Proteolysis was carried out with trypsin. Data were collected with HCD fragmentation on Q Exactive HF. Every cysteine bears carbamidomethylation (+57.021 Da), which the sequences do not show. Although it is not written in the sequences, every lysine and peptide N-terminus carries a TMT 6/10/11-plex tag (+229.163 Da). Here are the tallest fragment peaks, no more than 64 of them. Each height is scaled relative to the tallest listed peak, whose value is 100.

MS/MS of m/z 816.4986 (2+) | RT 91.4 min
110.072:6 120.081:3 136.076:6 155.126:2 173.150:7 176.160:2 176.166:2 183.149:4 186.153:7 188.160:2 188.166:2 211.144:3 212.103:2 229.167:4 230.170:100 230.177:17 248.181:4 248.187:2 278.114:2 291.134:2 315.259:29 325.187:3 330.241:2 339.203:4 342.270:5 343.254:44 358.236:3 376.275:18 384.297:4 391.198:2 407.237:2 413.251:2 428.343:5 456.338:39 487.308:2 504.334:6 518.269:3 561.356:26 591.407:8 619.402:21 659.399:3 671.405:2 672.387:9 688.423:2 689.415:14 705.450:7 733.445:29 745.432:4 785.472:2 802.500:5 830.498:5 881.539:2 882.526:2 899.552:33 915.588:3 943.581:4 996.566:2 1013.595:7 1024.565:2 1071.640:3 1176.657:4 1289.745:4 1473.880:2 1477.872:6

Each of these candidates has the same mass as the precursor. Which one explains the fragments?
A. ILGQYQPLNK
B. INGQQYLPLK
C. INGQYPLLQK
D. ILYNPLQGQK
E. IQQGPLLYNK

Best fit: D
Series b and y, matched ions: 5 for A, 3 for B, 4 for C, 16 for D and 3 for E.

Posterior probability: 99%
Peak assignments: 136.076 [imm Y] | 183.149 [PL-CO internal] | 211.144 [PL internal] | 212.103 [NP internal] | 230.170 [intact tag] | 278.114 [YN internal] | 315.259 [a1+] | 325.187 [NPL internal] | 339.203 [PLQ internal] | 343.254 [b1+] | 376.275 [y1+] | 391.198 [LYN internal] | 428.343 [a2+] | 456.338 [b2+] | 487.308 [y2-NH3+] | 504.334 [y2+] | 561.356 [y3+] | 591.407 [a3+] | 619.402 [b3+] | 671.405 [y4-H2O+] | 672.387 [y4-NH3+] | 689.415 [y4+] | 705.450 [a4+] | 733.445 [b4+] | 785.472 [y5-NH3+] | 802.500 [y5+] | 830.498 [b5+] | 882.526 [y6-NH3+] | 899.552 [y6+] | 915.588 [a6+] | 943.581 [b6+] | 996.566 [y7-NH3+] | 1013.595 [y7+] | 1071.640 [b7+] | 1176.657 [y8+] | 1289.745 [y9+]